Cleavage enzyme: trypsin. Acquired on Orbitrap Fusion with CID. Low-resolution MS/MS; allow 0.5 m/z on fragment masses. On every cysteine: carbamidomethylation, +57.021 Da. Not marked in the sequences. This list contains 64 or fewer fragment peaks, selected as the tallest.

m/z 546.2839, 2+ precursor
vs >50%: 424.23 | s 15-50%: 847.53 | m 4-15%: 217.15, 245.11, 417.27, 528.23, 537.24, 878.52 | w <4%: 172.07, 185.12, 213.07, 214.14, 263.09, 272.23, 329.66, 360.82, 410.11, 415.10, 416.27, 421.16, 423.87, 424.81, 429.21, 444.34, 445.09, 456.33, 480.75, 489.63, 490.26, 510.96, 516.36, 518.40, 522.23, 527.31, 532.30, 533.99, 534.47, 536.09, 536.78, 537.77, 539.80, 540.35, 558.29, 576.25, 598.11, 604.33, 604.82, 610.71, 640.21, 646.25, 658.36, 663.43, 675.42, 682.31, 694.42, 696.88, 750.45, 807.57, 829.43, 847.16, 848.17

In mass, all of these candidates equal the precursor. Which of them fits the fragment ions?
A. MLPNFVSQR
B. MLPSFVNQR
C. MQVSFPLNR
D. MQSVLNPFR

B - MLPSFVNQR.

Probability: 99%
Peak annotations:
a2+ 217.15
b2+ 245.11
y3+ 417.27
y7++ 424.23
y4+ 516.36
p-H2O++ 537.24
b5+ 576.25
b6+ 675.42
y7+ 847.53